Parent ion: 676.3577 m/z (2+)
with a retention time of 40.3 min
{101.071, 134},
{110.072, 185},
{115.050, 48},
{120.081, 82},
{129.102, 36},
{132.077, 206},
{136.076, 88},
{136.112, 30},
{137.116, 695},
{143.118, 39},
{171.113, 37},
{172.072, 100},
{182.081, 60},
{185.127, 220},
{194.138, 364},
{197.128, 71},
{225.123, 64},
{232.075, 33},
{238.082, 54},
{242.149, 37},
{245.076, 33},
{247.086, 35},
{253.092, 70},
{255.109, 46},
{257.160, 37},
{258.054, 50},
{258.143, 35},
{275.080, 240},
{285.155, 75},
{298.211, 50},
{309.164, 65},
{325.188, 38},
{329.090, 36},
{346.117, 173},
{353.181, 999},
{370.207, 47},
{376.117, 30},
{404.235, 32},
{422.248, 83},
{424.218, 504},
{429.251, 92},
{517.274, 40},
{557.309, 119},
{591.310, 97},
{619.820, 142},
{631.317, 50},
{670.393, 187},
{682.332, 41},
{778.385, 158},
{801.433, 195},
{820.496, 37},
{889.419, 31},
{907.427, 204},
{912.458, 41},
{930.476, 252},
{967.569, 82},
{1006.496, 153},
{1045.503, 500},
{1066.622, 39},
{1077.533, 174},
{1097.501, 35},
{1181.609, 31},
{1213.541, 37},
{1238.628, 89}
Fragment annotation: {"185.127": "y1 +R(+10)", "298.211": "y2 +I", "429.251": "y3 +M", "557.309": "y4 +Q", "670.393": "y5 +L", "801.433": "y6 +M", "930.476": "y7 +E", "1045.503": "y8 +D", "1181.609": "y9 +K(+8)", "591.310": "y9++", "1238.628": "y10 +G", "619.820": "y10++", "171.113": "b2 +IG", "422.248": "b4 +K(+8)D", "682.332": "b6 +EM", "912.458": "y7-H2O", "404.235": "b4-H2O", "778.385": "b7-NH3", "143.118": "a2", "309.164": "internal GK(+8)D", "376.117": "internal DEM", "101.071": "imm. Q"}
Ranking:
1. IGK(+8)DEMLQMIR(+10) [highly likely]
Formula: C44[13C]12H100N10[15N]6O17S2; Calculated mass: 1350.7118 Da; Error: -8.1 ppm; Explained intensity: 33%; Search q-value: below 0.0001; Protein match: SWI/SNF-related matrix-associated actin-dependent regulator of chromatin subfamily A member 5 (SMARCA5, O60264); Residues: 645-655; Observed mass: 1350.701 Da; Order not fixed by the main ion series: none

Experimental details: Source species: Homo sapiens. Peptides were generated by digestion with trypsin. Precursors were fragmented using HCD; instrument: Q Exactive.